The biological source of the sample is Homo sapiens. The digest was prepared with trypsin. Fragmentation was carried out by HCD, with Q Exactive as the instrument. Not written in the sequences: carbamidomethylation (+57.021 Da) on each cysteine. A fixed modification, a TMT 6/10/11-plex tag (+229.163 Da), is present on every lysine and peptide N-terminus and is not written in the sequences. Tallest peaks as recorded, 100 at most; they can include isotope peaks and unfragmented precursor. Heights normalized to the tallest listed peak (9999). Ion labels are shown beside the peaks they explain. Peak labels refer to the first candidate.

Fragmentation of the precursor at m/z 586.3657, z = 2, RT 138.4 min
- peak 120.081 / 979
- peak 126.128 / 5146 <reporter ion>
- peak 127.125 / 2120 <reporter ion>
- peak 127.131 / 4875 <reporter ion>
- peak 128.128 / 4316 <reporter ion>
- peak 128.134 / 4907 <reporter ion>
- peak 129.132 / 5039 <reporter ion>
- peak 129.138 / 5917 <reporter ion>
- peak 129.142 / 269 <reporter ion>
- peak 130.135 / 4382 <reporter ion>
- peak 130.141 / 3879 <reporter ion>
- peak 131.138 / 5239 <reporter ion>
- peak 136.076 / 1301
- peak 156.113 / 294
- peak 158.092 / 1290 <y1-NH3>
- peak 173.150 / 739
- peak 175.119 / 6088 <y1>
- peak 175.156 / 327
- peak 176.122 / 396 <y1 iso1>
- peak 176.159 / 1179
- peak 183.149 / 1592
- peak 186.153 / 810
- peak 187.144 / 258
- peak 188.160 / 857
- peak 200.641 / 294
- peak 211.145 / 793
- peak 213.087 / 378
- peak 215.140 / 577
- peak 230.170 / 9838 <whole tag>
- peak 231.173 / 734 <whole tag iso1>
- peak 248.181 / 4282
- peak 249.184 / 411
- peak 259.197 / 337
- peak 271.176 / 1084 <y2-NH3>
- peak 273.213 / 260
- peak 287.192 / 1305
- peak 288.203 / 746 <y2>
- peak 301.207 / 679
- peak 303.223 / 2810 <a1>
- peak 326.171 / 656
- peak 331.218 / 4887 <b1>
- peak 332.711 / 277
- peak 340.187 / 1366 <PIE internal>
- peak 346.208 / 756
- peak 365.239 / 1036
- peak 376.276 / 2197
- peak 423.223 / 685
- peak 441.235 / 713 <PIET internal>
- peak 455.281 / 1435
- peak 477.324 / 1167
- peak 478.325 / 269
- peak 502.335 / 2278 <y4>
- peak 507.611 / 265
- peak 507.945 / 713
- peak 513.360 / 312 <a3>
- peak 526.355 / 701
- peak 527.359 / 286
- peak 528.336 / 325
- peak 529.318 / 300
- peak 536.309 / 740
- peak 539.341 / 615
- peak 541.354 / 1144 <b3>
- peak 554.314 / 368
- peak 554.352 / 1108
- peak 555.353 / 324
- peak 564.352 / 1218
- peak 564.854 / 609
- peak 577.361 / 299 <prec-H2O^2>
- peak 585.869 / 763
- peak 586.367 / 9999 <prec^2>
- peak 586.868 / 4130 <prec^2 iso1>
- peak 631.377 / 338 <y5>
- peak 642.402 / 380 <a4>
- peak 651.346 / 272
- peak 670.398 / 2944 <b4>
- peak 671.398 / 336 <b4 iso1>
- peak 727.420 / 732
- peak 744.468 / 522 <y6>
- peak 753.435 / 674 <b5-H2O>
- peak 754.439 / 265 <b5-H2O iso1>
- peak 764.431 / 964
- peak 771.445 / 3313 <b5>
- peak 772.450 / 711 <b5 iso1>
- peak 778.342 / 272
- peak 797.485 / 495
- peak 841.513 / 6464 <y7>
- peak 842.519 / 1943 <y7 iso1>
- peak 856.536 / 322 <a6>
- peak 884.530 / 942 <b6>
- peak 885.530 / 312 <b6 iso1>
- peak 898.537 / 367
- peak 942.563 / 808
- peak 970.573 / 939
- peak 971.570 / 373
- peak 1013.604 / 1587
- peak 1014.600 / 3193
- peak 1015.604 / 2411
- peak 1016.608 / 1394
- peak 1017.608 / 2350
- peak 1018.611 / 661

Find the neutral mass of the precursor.
(m/z − 1.00728) × 2 = 1170.717 Da.

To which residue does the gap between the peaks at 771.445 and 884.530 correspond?
With a residue mass of 113.084, leucine or isoleucine (L/I) matches the gap of 113.085.

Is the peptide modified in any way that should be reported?
Negative.

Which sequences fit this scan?
TPIETLIR
How sure: 99%

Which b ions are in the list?
b1, b3, b4, b5 and b6.

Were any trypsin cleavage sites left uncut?
Count: 0.

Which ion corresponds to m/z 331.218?
Ion b1 is the peak at m/z 331.218: the first residue (T), charge 1+.

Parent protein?
COUP transcription factor 2 (NR2F2, P24468), residues 390 to 397; number of other genes with the same peptide: 2.